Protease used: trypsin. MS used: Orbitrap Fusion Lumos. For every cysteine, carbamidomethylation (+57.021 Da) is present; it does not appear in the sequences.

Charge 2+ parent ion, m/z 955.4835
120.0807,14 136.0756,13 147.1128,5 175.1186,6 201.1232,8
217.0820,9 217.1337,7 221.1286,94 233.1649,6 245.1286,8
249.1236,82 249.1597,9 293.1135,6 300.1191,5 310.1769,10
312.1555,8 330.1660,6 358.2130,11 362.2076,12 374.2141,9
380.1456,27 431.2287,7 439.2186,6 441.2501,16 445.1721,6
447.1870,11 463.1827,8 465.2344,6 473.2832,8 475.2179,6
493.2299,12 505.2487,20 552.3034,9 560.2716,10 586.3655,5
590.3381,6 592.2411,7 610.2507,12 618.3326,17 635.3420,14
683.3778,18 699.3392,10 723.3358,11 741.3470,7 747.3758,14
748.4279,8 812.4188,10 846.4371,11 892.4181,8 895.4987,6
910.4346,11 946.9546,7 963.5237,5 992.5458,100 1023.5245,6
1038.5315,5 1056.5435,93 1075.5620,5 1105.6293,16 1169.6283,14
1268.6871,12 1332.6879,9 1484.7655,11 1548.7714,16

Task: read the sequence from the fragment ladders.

For the precursor at m/z 955.4835 in charge state 2+, the neutral mass is 1908.952 Da.

Start at 19.018 (water plus a proton) and follow the y series from the C-terminus:
y1 147.1128: +128.0950 = K
y2 310.1769: +163.0641 = Y
y3 439.2186: +129.0417 = E
y4 552.3034: +113.0848 = L/I
y5 699.3392: +147.0358 = M(+15.99)
y6 812.4188: +113.0796 = L/I
y8 1056.5435: +244.1247 = a mass that would fit F + P, or L/I + M
y9 1169.6283: +113.0848 = L/I
y10 1332.6879: +163.0596 = Y
y12 1548.7714: +216.0835 = a mass that would fit D + T, or E + S
Difference between MH+ and the last y ion: 361.19 = a gap, not read here

Take a proton (1.007) as the start and read the b series from the N-terminus:
b2 249.1236: +248.1163 = a mass that would fit F + T
b3 362.2076: +113.0840 = L/I
b? 741.3470: +379.1394 = a gap, not read here

So far the sequence reads [248.1163]L[216.0835]YL[244.1247]LM(ox)LEYK, with masses in place of the unread parts. Any L could be I.

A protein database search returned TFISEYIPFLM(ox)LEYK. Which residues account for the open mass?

TF weighs 248.116, for the gap of 248.1163.
SE weighs 216.075, for the gap of 216.0835.
PF weighs 244.121, for the gap of 244.1247.
Calculated mass 1908.958 Da; observed 1908.952 Da.

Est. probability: 0.99
Fragment ions:
147.1128,y(1)
310.1769,y(2)
439.2186,y(3)
552.3034,y(4)
699.3392,y(5)
812.4188,y(6)
1056.5435,y(8)
1169.6283,y(9)
1332.6879,y(10)
1548.7714,y(12)
249.1236,b(2)
362.2076,b(3)
741.3470,b(6)
635.3420,y(5)-64
748.4279,y(6)-64
895.4987,y(7)-64
992.5458,y(8)-64
1038.5315,y(8)-18
1105.6293,y(9)-64
1268.6871,y(10)-64
1484.7655,y(12)-64
431.2287,b(4)-18
560.2716,b(5)-18
723.3358,b(6)-18
221.1286,a(2)
201.1232,internal IS
217.0820,internal SE
217.1337,internal PF-28
245.1286,internal PF
293.1135,internal EY
312.1555,internal ISE-18
330.1660,internal ISE
358.2130,internal IPF
374.2141,internal LM(ox)L
380.1456,internal SEY
493.2299,internal ISEY
505.2487,internal PFLM(ox)
618.3326,internal PFLM(ox)L
747.3758,internal PFLM(ox)LE
120.0807,imm(F)
136.0756,imm(Y)